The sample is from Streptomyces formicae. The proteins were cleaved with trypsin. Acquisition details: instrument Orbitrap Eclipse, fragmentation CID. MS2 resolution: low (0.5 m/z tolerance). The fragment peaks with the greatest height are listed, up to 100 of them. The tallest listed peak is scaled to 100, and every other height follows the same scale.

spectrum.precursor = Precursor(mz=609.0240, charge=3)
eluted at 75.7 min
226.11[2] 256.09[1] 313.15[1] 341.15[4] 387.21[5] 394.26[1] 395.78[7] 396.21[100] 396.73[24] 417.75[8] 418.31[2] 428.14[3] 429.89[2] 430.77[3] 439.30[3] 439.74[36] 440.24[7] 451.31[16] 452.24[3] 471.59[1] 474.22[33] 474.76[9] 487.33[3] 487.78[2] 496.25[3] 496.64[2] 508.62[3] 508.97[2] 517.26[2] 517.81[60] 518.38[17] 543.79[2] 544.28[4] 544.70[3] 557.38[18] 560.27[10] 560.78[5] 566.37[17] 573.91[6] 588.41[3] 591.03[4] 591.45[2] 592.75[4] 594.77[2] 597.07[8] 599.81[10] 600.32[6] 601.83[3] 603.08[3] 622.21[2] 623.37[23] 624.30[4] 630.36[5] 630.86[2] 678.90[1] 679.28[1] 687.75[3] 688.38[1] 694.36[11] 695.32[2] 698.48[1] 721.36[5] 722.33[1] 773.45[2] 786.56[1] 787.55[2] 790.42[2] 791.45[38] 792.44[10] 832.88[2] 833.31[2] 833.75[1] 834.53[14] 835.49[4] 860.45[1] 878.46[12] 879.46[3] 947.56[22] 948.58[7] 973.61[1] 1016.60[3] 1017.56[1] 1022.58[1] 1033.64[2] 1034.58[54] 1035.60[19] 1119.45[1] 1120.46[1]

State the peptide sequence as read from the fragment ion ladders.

Precursor: m/z 609.0240; charge: 3+; neutral mass: 1824.050 Da.

For the y series, read from the C-terminus and start from water plus a proton (19.018):
y1 451.31: +432.29 = K(+304.21)
y2 566.37: +115.06 = D
y3 623.37: +57.00 = G
y4 694.36: +70.99 = A
y5 791.45: +97.09 = P
y6 878.46: +87.01 = S
From the last y ion to the whole peptide (MH+): 946.60 = a gap, not read here

The b series goes from the N-terminus, and its starting value is a proton (1.007):
b(n) 721.36: +720.35 = a gap, not read here
b(n) 834.53: +113.17 = L/I
b(n) 947.56: +113.03 = L/I
b(n) 1034.58: +87.02 = S

From these steps alone: <720.35>LLSPAGDK[+304.2071]. Each L may be isoleucine.

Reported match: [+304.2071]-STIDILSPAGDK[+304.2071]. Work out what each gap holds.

720.35 Da is [+304.2071]-STID, whose residues add up to 720.398.
Total: 1824.049 Da calculated, 1824.050 Da from the precursor.

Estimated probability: 0.99
Fragment assignments:
451.31,y1
566.37,y2
623.37,y3
694.36,y4
791.45,y5
396.21,y5^2
878.46,y6
439.74,y6^2
496.25,y7^2
721.36,b4
834.53,b5
417.75,b5^2
947.56,b6
474.22,b6^2
1034.58,b7
517.81,b7^2
630.36,b10^2
588.41,b3-H2O
1016.60,b7-H2O
557.38,b8-H2O^2
452.24,y1 isotope
624.30,y3 isotope
695.32,y4 isotope
722.33,b4 isotope
792.44,y5 isotope
835.49,b5 isotope
879.46,y6 isotope
948.58,b6 isotope
1017.56,b7-H2O isotope
1035.60,b7 isotope